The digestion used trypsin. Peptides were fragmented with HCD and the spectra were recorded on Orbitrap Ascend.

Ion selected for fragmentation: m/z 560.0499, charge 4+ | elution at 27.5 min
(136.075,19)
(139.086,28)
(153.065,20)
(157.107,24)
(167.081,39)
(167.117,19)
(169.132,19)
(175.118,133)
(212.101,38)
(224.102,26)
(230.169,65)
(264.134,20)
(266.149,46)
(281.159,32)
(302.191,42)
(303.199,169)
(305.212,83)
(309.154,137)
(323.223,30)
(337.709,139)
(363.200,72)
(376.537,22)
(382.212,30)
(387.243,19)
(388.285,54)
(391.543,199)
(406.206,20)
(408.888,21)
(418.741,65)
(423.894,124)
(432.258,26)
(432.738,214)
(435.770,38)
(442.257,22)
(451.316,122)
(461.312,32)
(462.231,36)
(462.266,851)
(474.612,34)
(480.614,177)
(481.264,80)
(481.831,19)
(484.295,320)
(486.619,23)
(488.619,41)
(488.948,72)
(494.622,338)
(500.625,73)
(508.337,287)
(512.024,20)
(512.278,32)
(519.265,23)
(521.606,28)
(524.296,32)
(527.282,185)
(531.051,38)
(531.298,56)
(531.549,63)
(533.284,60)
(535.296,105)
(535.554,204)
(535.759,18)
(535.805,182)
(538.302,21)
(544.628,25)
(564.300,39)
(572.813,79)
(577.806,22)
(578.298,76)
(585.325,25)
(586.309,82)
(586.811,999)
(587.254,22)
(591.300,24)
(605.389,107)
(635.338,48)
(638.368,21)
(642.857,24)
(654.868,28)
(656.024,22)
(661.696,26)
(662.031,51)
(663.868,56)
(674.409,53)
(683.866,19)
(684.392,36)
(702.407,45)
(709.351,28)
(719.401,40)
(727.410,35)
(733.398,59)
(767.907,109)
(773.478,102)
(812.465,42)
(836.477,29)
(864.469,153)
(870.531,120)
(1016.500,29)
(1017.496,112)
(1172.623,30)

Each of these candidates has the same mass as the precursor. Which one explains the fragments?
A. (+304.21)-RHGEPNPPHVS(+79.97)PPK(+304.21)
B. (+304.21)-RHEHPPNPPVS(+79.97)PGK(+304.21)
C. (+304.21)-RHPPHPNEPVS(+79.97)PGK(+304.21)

B fits best. Compare the matched b and y ions: 3 for A, 17 for B and 9 for C.

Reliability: 0.99
Annotation: 586.811 b7 2+, 484.295 y7-H3PO4 2+, 508.337 y2, 432.738 b4 2+, 535.554 parent-H3PO4 4+, 391.543 b7 3+, 535.805 parent-H3PO4 4+ isotope, 303.199 y3 2+, 864.469 b4, 337.709 y4-H3PO4 2+, 309.154 internal-PPN, 423.894 b8 3+, 451.316 y1, 870.531 y6-H3PO4, 767.907 b11-H3PO4 2+, 605.389 y3, 773.478 y5-H3PO4, 305.212 whole tag, 481.264 b5 2+, 578.298 b7-NH3 2+, 533.284 y7 2+, 733.398 b10 2+, 674.409 y4-H3PO4, 635.338 b8 2+, 435.770 y6-H3PO4 2+, 212.101 internal-PN, 727.410 b3, 461.312 b1, 1172.623 b7, 836.477 a4, 577.806 b7-H2O 2+, 638.368 y10-H3PO4 2+, 406.206 internal-PPNP, 387.243 y5-H3PO4 2+, 683.866 b9 2+